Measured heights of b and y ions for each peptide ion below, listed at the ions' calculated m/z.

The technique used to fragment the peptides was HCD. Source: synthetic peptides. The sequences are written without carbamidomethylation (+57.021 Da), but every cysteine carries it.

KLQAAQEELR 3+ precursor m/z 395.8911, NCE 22
175.119 = 180 (y1)
185.626 = 10 (b3 2+)
221.145 = 60 (b4 2+)
242.186 = 40 (b2)
256.663 = 110 (b5 2+)
273.648 = 20 (y4 2+)
288.203 = 300 (y2)
320.692 = 50 (b6 2+)
337.677 = 80 (y5 2+)
370.245 = 240 (b3)
373.196 = 30 (y6 2+)
385.214 = 30 (b7 2+)
408.714 = 20 (y7 2+)
417.246 = 450 (y3)
441.282 = 920 (b4)
512.319 = 610 (b5)
529.285 = 20 (y9 2+)
546.288 = 1000 (y4)
674.347 = 340 (y5)
745.384 = 10 (y6)
769.420 = 30 (b7)

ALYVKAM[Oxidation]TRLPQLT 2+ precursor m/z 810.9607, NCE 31
185.128 = 270 (b2)
348.192 = 1000 (b3)
447.260 = 190 (b4)
458.261 = 200 (y4)
587.834 = 370 (y10 2+)
637.368 = 180 (y11 2+)
646.392 = 160 (b6)
694.890 = 140 (b12 2+)
718.900 = 190 (y12 2+)
727.446 = 120 (y6)
751.432 = 240 (b13 2+)
828.494 = 190 (y7)
975.529 = 230 (y8)
1046.566 = 720 (y9)
1163.661 = 130 (b10)
1174.661 = 380 (y10)
1273.730 = 180 (y11)
1436.793 = 110 (y12)

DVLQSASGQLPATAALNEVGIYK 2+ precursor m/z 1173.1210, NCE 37
147.113 = 160 (y1)
215.103 = 1000 (b2)
310.176 = 660 (y2)
328.187 = 470 (b3)
423.260 = 70 (y3)
456.245 = 200 (b4)
480.282 = 550 (y4)
543.277 = 180 (b5)
579.350 = 310 (y5)
614.314 = 100 (b6)
701.346 = 60 (b7)
708.393 = 220 (y6)
758.368 = 40 (b8)
822.436 = 380 (y7)
935.520 = 200 (y8)
1006.557 = 220 (y9)
1077.594 = 130 (y10)
1178.642 = 100 (y11)
1249.679 = 50 (y12)
1346.731 = 710 (y13)
1459.816 = 130 (y14)
1731.928 = 50 (y17)

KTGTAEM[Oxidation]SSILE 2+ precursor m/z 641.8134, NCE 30
148.060 = 540 (y1)
261.145 = 1000 (y2)
368.171 = 90 (b7 2+)
374.229 = 30 (y3)
388.219 = 30 (b4)
411.687 = 20 (b8 2+)
455.203 = 60 (b9 2+)
459.256 = 30 (b5)
511.745 = 50 (b10 2+)
568.287 = 20 (b11 2+)
588.299 = 80 (b6)
735.334 = 60 (b7)
822.366 = 80 (b8)
909.398 = 350 (b9)
1022.482 = 990 (b10)
1135.566 = 160 (b11)